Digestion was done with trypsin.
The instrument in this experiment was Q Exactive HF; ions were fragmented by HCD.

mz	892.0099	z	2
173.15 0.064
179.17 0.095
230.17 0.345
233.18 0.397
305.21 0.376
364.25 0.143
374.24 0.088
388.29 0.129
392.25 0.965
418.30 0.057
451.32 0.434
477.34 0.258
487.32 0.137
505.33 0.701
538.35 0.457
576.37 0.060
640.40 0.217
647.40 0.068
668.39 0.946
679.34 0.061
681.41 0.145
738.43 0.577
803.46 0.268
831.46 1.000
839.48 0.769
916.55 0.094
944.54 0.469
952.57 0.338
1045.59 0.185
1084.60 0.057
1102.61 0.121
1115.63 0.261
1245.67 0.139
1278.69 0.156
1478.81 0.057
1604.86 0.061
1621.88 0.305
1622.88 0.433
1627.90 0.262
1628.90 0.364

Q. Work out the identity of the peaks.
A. 831.46 b4 | 392.25 b1 | 668.39 b3 | 839.48 y5 | 505.33 b2 | 738.43 y4 | 944.54 b5 | 538.35 y2 | 451.32 y1 | 305.21 intact tag | 952.57 y6 | 803.46 a4 | 1115.63 y7 | 477.34 a2 | 640.40 a3 | 1045.59 b6 | 1278.69 y8 | 681.41 y3 | 364.25 a1 | 1245.67 b8 | 487.32 b2-H2O | 1102.61 b7 | 916.55 a5 | 1084.60 b7-H2O

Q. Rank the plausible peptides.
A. (tmtpro)-SIYYITGE(me)SK(tmtpro), probability 0.90

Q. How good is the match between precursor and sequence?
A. Referenced to the computed m/z of 892.0103, the error is -0.4 ppm.

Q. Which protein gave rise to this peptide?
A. Heat shock protein HSP 90-beta (HSP90AB1, P08238), residues 482 to 491 (shared; other genes: 1).

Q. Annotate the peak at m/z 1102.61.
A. It is b7 at m/z 1102.61: the first 7 residues (SIYYITG), charge 1+.

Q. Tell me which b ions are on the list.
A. b1, b2, b3, b4, b5, b6, b7 and b8.